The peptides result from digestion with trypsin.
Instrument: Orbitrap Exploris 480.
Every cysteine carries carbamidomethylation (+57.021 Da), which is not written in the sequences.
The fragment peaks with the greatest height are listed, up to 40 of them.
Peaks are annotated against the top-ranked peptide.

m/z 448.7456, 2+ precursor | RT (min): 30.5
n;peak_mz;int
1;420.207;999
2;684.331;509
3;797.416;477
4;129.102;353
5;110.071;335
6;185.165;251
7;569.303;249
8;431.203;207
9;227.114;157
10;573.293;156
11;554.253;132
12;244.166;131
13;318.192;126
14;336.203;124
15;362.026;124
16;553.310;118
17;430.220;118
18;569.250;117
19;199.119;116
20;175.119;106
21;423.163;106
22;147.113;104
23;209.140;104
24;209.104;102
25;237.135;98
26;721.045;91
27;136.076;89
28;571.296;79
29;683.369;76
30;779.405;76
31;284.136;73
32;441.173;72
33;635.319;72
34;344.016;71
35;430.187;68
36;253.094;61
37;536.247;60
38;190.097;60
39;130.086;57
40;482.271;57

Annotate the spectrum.
y1+ +K	147.113
y2+ +P	244.166
y5+ +HST	569.303
y6+ +D	684.331
y7+ +L	797.416
y1-H2O+	129.102
y1-NH3+	130.086
y7-H2O+	779.405
b6-H2O+	635.319
a2+	185.165
internal DHST	441.173
Imm-H	110.071

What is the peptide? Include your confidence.
VLDHSTPK
Assignment confidence: 0.99

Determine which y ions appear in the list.
y1, y2, y5, y6 and y7.

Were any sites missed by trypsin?
None present.

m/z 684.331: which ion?
m/z 684.331 represents y6+, namely the last 6 residues (DHSTPK), charge 1+.

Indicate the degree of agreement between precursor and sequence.
Theory gives m/z 448.7454; the error is then +0.4 ppm.